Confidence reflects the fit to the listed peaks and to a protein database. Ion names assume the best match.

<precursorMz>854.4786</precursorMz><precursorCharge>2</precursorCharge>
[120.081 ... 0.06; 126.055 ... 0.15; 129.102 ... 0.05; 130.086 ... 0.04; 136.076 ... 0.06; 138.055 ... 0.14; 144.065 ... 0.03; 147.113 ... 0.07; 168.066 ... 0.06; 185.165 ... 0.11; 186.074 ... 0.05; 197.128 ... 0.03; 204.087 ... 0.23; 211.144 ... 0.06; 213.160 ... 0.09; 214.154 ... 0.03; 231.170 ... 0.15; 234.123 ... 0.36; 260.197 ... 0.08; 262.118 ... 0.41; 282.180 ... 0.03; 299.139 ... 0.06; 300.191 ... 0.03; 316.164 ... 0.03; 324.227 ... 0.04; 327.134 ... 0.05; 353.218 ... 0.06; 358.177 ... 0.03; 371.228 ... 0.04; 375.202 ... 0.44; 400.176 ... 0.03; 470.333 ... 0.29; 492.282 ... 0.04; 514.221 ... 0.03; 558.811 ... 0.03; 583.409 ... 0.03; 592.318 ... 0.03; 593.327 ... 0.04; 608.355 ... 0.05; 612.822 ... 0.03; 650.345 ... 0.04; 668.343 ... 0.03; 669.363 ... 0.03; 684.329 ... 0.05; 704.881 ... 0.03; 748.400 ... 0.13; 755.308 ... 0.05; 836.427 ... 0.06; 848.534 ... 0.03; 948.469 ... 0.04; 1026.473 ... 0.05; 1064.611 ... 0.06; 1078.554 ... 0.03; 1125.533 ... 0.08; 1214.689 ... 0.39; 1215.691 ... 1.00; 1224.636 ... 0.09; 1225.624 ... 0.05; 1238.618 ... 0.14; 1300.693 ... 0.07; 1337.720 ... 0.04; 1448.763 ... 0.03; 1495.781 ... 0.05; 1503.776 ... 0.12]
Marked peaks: y1+ +K 147.113; y2+ +I 260.197; y4+ +PL 470.333; y7+ +HQI 848.534; y9+ +SE 1064.611; y10+ +C(cam) 1224.636; y10++ 612.822; y11+ +L 1337.720; y11++ 669.363; y12++ +A 704.881; y13+ +S 1495.781; y13++ 748.400; b2+ +LV 213.160; b3+ +S 300.191; b4+ +A 371.228; b10+ 1125.533; b11+ +I 1238.618; b12++ +P 668.343; b13+ +L 1448.763; y1-H2O+ 129.102; y1-NH3+ 130.086; b3-H2O+ 282.180; b4-H2O+ 353.218; a2+ 185.165; int. IPL 324.227
Rank 1: LVSALC(cam)SEHQIPLIK, confident
Chemical formula: C76H130N20O22S; Bonds covered: 11 of 14; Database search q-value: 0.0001; Source protein: 40S ribosomal protein S12 (PSYICH_LOCUS11156, A0A9P0D6X1); Organism: Psylliodes chrysocephalus

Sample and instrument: Species sampled: Psylliodes chrysocephalus. The study asks whether the microRNA pathway regulates obligatory summer dormancy (aestivation) in the cabbage stem flea beetle. Female adults fed dsRNA against Dicer-1 and Drosha, or control dsRNA against GFP, were sampled before aestivation (5 days) and during aestivation (15 days), with controls also at 30 days. Whole-body proteomes were compared by label-free quantification. Sample conditions: material: whole body, adult females (pool of 4). Proteolysis: trypsin. The peptide ions were fragmented by HCD; the mass spectrometer was Q Exactive.